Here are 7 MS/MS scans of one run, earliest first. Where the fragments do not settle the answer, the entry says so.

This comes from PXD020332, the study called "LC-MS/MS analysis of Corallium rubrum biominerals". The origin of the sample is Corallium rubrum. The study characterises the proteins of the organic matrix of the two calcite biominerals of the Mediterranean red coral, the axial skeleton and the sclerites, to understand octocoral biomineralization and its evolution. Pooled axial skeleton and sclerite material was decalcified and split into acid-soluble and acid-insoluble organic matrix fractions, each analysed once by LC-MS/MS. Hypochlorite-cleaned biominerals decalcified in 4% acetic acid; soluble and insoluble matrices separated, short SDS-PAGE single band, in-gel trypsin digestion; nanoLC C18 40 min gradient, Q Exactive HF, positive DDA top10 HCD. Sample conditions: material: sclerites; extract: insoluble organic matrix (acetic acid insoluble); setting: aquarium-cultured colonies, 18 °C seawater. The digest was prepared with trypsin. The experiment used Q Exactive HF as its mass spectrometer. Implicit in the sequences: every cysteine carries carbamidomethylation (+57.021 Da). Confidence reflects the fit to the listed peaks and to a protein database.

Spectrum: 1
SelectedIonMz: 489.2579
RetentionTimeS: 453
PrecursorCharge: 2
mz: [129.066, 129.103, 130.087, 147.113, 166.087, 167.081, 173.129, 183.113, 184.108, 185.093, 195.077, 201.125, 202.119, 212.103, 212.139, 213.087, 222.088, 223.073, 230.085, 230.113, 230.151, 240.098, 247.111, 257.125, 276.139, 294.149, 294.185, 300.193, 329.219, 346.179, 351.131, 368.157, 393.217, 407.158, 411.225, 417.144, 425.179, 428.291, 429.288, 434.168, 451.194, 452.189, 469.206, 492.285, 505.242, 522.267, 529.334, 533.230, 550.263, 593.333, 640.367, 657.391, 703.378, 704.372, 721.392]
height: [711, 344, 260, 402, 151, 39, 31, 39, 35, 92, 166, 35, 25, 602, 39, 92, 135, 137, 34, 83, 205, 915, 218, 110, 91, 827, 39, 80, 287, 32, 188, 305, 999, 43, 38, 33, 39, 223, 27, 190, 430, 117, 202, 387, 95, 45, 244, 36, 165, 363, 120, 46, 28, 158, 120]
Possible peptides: {"QQQTVVM[Oxidation]K": "firm, 99%"}
Theoretical neutral mass: 976.5012 Da | Intensity explained: 70% | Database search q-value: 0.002
Fragment assignments: 129.10 (y(1)-18), 130.09 (y(1)-17), 147.11 (y(1)), 173.13 (internal-TV-28), 183.11 (internal-TV-18), 201.13 (internal-TV), 202.12 (internal-QT-28), 212.10 (internal-QT-18), 230.11 (internal-QT), 230.15 (y(2)-64), 240.10 (b(2)-17), 247.11 (internal-VM[Oxidation]), 257.13 (b(2)), 276.14 (y(2)-18), 294.15 (y(2)), 300.19 (internal-TVV), 329.22 (y(3)-64), 346.18 (internal-VVM[Oxidation]), 368.16 (b(3)-17), 393.22 (y(3)), 428.29 (y(4)-64), 469.21 (b(4)-17), 492.29 (y(4)), 529.33 (y(5)-64), 593.33 (y(5)), 657.39 (y(6)-64), 703.38 (y(6)-18), 704.37 (y(6)-17), 721.39 (y(6))

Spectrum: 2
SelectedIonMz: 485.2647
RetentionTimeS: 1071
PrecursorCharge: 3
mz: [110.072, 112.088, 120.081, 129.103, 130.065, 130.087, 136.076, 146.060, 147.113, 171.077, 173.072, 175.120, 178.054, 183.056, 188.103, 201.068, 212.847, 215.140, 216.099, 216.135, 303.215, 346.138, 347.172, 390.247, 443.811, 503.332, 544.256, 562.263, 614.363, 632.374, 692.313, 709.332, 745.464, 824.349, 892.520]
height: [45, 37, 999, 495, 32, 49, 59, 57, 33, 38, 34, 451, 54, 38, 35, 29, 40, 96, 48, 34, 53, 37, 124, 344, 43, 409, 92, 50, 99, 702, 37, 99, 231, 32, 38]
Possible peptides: {"KW[Dioxidation]NTFIELSKR": "good, 90%"}
Theoretical neutral mass: 1452.7725 Da | Intensity explained: 75% | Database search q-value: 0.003
Fragment assignments: 112.09 (imm R-17), 120.08 (imm F), 175.12 (y(1)), 188.10 (internal-NT-28), 216.10 (internal-NT), 216.14 (internal-SK), 303.22 (y(2)), 347.17 (b(2)), 390.25 (y(3)), 503.33 (y(4)), 544.26 (b(4)-18), 562.26 (b(4)), 614.36 (y(5)-18), 632.37 (y(5)), 709.33 (b(5)), 745.46 (y(6)), 892.52 (y(7))

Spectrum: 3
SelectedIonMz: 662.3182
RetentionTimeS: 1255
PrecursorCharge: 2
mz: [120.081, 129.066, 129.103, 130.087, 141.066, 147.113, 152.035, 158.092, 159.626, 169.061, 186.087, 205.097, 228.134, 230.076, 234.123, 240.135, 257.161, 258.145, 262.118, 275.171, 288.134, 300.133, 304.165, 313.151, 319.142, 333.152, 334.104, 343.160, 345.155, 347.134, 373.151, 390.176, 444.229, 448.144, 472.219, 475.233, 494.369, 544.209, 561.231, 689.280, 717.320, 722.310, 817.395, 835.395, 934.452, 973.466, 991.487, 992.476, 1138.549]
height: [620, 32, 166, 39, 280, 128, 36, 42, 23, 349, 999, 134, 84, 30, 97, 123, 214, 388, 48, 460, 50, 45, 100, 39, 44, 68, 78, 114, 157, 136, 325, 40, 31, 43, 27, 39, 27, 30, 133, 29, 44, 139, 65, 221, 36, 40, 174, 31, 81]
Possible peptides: {"ANFGVLNDW[Dioxidation]QK": "good, 85%", "anything else": "speculative, 15%"}
Theoretical neutral mass: 1322.6255 Da | Intensity explained: 84% | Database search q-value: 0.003
Fragment assignments: 120.08 (imm F), 129.10 (y(1)-18), 130.09 (y(1)-17), 147.11 (y(1)), 158.09 (a(2)), 169.06 (b(2)-17), 186.09 (b(2)), 205.10 (internal-FG), 228.13 (internal-LN), 230.08 (internal-ND), 234.12 (internal-NF-28), 257.16 (y(2)-18), 258.15 (y(2)-17), 262.12 (internal-NF), 275.17 (y(2)), 304.17 (internal-FGV), 319.14 (internal-NFG), 333.15 (b(3)), 334.10 (internal-DW[Dioxidation]), 343.16 (internal-LND), 347.13 (internal-W[Dioxidation]Q), 373.15 (b(4)-17), 390.18 (b(4)), 448.14 (internal-NDW[Dioxidation]), 472.22 (b(5)-17), 475.23 (y(3)-18), 561.23 (internal-LNDW[Dioxidation]), 722.31 (y(5)), 835.40 (y(6)), 934.45 (y(7)), 973.47 (y(8)-18), 991.49 (y(8)), 1138.55 (y(9))

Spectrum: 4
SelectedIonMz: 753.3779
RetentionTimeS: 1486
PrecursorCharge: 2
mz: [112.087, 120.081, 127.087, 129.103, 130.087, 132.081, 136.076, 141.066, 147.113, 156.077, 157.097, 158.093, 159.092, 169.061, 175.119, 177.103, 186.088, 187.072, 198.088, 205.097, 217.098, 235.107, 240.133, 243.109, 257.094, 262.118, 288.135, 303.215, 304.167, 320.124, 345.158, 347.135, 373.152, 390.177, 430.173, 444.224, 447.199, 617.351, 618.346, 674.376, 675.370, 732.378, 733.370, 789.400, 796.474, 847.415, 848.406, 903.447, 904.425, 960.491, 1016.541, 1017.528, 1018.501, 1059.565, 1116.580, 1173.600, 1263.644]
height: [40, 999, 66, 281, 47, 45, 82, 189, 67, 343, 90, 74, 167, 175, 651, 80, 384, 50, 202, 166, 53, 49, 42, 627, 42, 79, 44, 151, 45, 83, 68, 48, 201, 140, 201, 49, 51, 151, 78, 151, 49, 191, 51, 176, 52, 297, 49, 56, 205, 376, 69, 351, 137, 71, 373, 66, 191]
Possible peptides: no reliable match

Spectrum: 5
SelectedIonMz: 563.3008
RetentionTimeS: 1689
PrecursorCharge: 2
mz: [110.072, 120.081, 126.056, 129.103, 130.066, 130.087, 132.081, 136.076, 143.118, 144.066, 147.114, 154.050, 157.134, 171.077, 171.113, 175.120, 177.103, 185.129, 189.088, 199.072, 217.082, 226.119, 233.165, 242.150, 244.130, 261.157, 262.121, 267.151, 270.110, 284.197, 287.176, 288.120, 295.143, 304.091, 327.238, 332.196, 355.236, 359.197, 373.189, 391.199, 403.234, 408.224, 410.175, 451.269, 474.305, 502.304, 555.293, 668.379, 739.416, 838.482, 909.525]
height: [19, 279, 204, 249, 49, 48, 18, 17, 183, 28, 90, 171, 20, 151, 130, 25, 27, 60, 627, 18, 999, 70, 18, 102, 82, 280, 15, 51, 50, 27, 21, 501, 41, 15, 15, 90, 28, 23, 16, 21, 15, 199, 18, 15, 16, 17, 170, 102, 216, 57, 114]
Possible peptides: {"SEAVALFFNK": "firm, 99%"}
Theoretical neutral mass: 1124.5866 Da | Intensity explained: 83% | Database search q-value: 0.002
Fragment assignments: 120.08 (imm F), 129.10 (y(1)-18), 130.09 (y(1)-17), 143.12 (internal-AV-28), 147.11 (y(1)), 157.13 (internal-AL-28), 171.11 (internal-AV), 185.13 (internal-AL), 189.09 (a(2)), 199.07 (b(2)-18), 217.08 (b(2)), 242.15 (internal-AVA), 244.13 (y(2)-17), 261.16 (y(2)), 262.12 (internal-FN), 267.15 (internal-FF-28), 270.11 (b(3)-18), 284.20 (internal-VAL), 288.12 (b(3)), 295.14 (internal-FF), 332.20 (internal-ALF), 355.24 (internal-AVAL), 391.20 (y(3)-17), 408.22 (y(3)), 555.29 (y(4)), 668.38 (y(5)), 739.42 (y(6)), 838.48 (y(7)), 909.53 (y(8))

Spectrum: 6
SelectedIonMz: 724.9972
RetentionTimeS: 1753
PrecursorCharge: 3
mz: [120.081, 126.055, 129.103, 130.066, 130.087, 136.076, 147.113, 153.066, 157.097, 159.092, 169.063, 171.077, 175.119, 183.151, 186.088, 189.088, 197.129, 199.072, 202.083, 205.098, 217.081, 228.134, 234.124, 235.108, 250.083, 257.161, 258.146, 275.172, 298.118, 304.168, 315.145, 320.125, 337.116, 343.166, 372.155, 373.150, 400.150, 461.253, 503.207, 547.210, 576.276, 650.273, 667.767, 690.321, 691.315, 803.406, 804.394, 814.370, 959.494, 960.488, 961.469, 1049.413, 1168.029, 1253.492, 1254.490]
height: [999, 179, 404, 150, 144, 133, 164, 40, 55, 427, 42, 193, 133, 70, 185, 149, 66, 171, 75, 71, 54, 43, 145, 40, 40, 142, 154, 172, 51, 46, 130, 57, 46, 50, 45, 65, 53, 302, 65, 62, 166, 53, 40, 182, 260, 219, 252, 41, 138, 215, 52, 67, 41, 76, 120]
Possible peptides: {"ESSNFCRAN[Deamidated]FGVLNDWQK": "tentative, 45%", "ESSN[Deamidated]FCRANFGVLNDWQK": "tentative, 40%", "anything else": "speculative, 15%"}
Fragment assignments (best match): 120.08 (imm F), 129.10 (y(1)-18), 130.09 (y(1)-17), 147.11 (y(1)), 157.10 (internal-GV), 159.09 (imm W), 189.09 (a(2)), 199.07 (b(2)-18), 202.08 (internal-SN), 205.10 (internal-FG), 217.08 (b(2)), 228.13 (internal-LN), 257.16 (y(2)-18), 258.15 (y(2)-17), 275.17 (y(2)), 304.17 (internal-FGV), 315.15 (internal-WQ), 320.13 (internal-N[Deamidated]FG), 400.15 (b(4)-18), 461.25 (y(3)), 503.21 (internal-CRAN[Deamidated]), 547.21 (b(5)-18), 576.28 (y(4)), 690.32 (y(5)), 803.41 (y(6)), 959.49 (y(8)), 1049.41 (b(9)-18), 1253.49 (b(11)-18), 1254.49 (b(11)-17)

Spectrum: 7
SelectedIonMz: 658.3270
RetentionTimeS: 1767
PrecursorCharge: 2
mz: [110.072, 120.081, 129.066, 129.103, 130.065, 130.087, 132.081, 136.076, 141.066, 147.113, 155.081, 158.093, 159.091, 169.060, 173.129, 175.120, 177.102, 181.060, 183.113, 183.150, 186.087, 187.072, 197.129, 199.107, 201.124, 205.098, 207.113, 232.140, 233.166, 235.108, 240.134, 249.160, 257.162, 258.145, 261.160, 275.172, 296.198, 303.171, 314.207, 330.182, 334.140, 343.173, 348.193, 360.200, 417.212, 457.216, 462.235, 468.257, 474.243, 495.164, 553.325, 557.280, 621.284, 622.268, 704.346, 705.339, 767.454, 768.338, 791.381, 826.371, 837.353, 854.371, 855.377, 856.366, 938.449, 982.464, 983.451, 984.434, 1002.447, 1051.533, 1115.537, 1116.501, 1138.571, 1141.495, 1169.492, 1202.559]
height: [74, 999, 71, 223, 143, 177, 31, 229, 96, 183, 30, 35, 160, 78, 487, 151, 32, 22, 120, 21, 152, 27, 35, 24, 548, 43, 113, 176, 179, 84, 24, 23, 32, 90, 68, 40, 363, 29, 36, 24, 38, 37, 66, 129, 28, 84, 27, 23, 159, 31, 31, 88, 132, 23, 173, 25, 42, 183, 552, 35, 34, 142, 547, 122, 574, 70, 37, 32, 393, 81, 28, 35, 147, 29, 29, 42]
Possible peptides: {"ISIFSFM[Oxidation]NQGR": "firm, 99%"}
Theoretical neutral mass: 1314.6391 Da | Intensity explained: 72% | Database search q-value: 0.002
Fragment assignments: 120.08 (imm F), 158.09 (y(1)-17), 173.13 (a(2)), 175.12 (y(1)), 183.11 (b(2)-18), 186.09 (internal-QG), 201.12 (b(2)), 207.11 (internal-FS-28), 232.14 (y(2)), 233.17 (internal-IF-28), 235.11 (internal-FS), 261.16 (internal-IF), 296.20 (b(3)-18), 314.21 (b(3)), 330.18 (internal-SIF-18), 343.17 (y(3)-17), 348.19 (internal-SIF), 360.20 (y(3)), 457.22 (y(4)-17), 474.24 (y(4)), 557.28 (y(5)-64), 621.28 (y(5)), 704.35 (y(6)-64), 768.34 (y(6)), 791.38 (y(7)-64), 855.38 (y(7)), 938.45 (b(8)-18), 984.43 (y(8)-18), 1002.45 (y(8)), 1051.53 (y(9)-64), 1115.54 (y(9)), 1138.57 (y(10)-64), 1202.56 (y(10))